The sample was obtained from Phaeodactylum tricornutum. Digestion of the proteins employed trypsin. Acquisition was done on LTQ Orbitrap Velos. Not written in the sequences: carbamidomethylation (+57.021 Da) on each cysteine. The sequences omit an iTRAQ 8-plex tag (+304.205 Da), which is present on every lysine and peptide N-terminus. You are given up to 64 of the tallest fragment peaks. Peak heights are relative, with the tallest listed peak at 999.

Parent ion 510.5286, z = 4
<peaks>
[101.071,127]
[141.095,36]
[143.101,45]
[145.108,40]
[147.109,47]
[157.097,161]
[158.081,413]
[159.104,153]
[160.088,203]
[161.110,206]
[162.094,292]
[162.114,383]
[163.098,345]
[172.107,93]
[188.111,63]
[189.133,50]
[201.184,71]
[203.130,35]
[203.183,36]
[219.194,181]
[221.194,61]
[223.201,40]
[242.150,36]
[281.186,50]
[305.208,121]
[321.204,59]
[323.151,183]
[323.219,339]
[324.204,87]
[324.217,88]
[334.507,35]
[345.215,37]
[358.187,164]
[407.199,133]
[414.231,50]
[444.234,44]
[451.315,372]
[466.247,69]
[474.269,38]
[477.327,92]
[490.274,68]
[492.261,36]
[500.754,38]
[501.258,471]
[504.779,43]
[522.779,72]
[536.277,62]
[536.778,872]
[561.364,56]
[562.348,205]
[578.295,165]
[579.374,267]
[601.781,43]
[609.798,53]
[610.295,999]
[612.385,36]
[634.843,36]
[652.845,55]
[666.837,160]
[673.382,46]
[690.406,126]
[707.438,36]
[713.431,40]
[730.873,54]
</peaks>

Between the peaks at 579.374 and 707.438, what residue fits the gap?
Gap of 128.064 observed, consistent with residue mass 128.059 for glutamine (Q).

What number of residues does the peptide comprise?
Peptide length = 12 residues.

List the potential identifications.
1) VM(ox)AHQNAM(ox)LQQK (secure)

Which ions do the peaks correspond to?
immonium Q (101.071), internal-LQ (242.150), b5²⁺ (444.234), y1 (451.315), b6-H2O²⁺ (492.261), b6²⁺ (501.258), b7²⁺ (536.778), y2-H2O (561.364), y2-NH3 (562.348), y2 (579.374), b8-NH3²⁺ (601.781), b8²⁺ (610.295), b9²⁺ (666.837), y3-NH3 (690.406), y3 (707.438), b10²⁺ (730.873)

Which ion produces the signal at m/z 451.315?
The peak at m/z 451.315 is the ion y1, which here means the last residue (K), charge 1+.

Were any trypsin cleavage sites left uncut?
Zero missed sites.

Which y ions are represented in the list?
y1, y2 and y3.